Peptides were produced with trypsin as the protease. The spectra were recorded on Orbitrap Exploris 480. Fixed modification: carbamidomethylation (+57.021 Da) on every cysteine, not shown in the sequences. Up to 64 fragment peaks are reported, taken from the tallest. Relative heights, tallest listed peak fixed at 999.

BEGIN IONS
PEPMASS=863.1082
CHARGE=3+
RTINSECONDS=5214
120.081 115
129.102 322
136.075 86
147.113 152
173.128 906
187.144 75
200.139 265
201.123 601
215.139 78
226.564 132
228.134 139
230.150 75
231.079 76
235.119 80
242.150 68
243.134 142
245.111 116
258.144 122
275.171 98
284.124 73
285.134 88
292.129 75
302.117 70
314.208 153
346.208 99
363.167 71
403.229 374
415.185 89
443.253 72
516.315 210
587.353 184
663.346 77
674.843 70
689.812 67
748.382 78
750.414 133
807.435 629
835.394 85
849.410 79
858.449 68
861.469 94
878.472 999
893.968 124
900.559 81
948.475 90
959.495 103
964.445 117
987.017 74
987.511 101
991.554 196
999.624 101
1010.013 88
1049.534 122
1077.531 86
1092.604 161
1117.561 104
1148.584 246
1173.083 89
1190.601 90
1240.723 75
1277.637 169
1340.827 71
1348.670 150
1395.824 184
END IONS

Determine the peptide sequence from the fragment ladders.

Precursor m/z 863.1082 at 3+ works out to 2586.303 Da neutral mass.

The y series is read from the C-terminus and starts from water plus a proton (19.018):
y1 147.113: +128.095 = K
y2 275.171: +128.058 = Q
y3 346.208: +71.037 = A
y4 403.229: +57.021 = G
y5 516.315: +113.086 = L/I
y6 587.353: +71.038 = A
y7 750.414: +163.061 = Y
y8 807.435: +57.021 = G
y9 878.472: +71.037 = A
y10 991.554: +113.082 = L/I
y11 1092.604: +101.050 = T
Delta mass, final y ion to intact peptide (MH+): 1494.71 = a stretch of undetermined residues

b ladder, read from the N-terminal end, beginning with a proton (1.007):
b2 201.123: +200.116 = possibly L/I + S, or T + V (order not shown)
b3 314.208: +113.085 = L/I
b4 443.253: +129.045 = E
b? 849.410: +406.157 = a stretch of undetermined residues
b? 1049.534: +200.124 = possibly L/I + S, or T + V (order not shown)
b? 1148.584: +99.050 = V
b? 1277.637: +129.053 = E
b? 1348.670: +71.033 = A

The complement of y 1092.604 lies 147.04 from b 1348.670: M(+15.99)

Combined: <gap 200.116>LE<gap 406.157><gap 200.124>VEAM(+15.99)TLAGYALGAQK. These steps give only the mass of each gap. L = Leu or Ile.

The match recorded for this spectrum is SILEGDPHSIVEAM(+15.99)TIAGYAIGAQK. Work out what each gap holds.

SI weighs 200.116, for the gap of 200.116.
GDPH weighs 406.160, for the gap of 406.157.
SI weighs 200.116, for the gap of 200.124.
The whole peptide comes to 2586.300 Da, against 2586.303 measured.

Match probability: 99%
Identified fragments:
y1-H2O	129.102
Imm-Y	136.075
y1	147.113
a2	173.128
internal-TI-CO	187.144
b2	201.123
internal-TI	215.139
internal-PH	235.119
internal-IAG	242.150
internal-LE	243.134
y2-NH3	258.144
y2	275.171
internal-AGY	292.129
b3	314.208
y3	346.208
internal-AGYA	363.167
y4	403.229
internal-LEGD	415.185
b4	443.253
y5	516.315
y6	587.353
internal-PHSIVE	663.346
b13++	674.843
y7	750.414
y8	807.435
b8	849.410
y9	878.472
y19++	987.017
y19++ isotope	987.511
y10	991.554
b10	1049.534
y11	1092.604
b11	1148.584
b12	1277.637
b13	1348.670
Probably mixed in: TKLEEFINSQPEGIVQVLVKGEK (3+), giving b2 230.150, b7 861.469, y9 999.624, b10 1190.601, y13 1395.824